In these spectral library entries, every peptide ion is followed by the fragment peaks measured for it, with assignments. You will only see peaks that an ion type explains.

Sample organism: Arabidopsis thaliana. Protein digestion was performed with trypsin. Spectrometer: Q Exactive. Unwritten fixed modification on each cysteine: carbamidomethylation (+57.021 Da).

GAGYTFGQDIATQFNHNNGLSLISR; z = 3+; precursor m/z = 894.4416
```
(579.257, 0.09) = b6-H2O
(686.361, 0.05) = y12^2
(750.384, 0.09) = y13^2
(836.436, 0.28) = y15^2
(859.489, 0.07) = y8
(950.489, 0.32) = y17^2
(973.542, 0.18) = y9
(1014.514, 0.23) = y18^2
(1034.518, 0.23) = y19-NH3^2
(1043.027, 1.00) = y19^2
(1108.051, 0.33) = y20-NH3^2
(1110.602, 0.14) = y10
(1116.559, 0.86) = y20^2
(1158.577, 0.21) = y21-NH3^2
(1167.088, 0.85) = y21^2
(1224.643, 0.30) = y11
(1371.703, 0.26) = y12
(1499.773, 0.13) = y13
(1600.822, 0.34) = y14
(1671.848, 0.33) = y15
```
How sure: 0.99

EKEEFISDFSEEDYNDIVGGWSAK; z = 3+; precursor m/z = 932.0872
```
(548.282, 0.16) = y5
(605.306, 0.84) = y6
(645.290, 0.13) = b5-H2O
(704.374, 1.00) = y7
(758.372, 0.22) = b6-H2O
(776.387, 0.24) = b6
(817.460, 0.38) = y8
(960.435, 0.12) = b8-H2O
(978.445, 0.27) = b8
(1029.497, 0.12) = y10-NH3
(1046.530, 0.77) = y10
(1125.514, 0.16) = b9
(1191.586, 0.11) = y11-H2O
(1209.592, 0.39) = y11
(1212.545, 0.11) = b10
(1307.594, 0.17) = y12-NH3
(1324.616, 0.50) = y12
(1341.594, 0.20) = b11
(1435.646, 0.13) = y13-H2O
(1453.667, 0.38) = y13
(1470.628, 0.13) = b12
(1567.655, 0.20) = b13-H2O
(1582.710, 0.13) = y14
(1585.665, 0.63) = b13
(1669.748, 0.12) = y15
(1977.801, 0.22) = b16
```
How sure: 0.99

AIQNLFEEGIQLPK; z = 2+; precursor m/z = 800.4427
```
(313.187, 0.09) = b3
(410.200, 0.13) = b4-NH3
(427.230, 0.16) = b4
(468.285, 0.05) = y4-NH3
(485.306, 0.10) = y4
(512.320, 0.05) = a5
(523.286, 0.07) = b5-NH3
(540.313, 0.14) = b5
(655.422, 0.18) = y6
(670.350, 0.09) = b6-NH3
(699.380, 0.13) = y12-H2O^2
(784.459, 0.23) = y7
(895.493, 0.07) = y8-H2O
(913.502, 0.43) = y8
(1043.543, 0.09) = y9-NH3
(1060.569, 1.00) = y9
(1173.654, 0.30) = y10
(1270.676, 0.09) = y11-NH3
(1287.699, 0.51) = y11
(1398.732, 0.15) = y12-NH3
(1415.761, 0.08) = y12
```
How sure: 0.99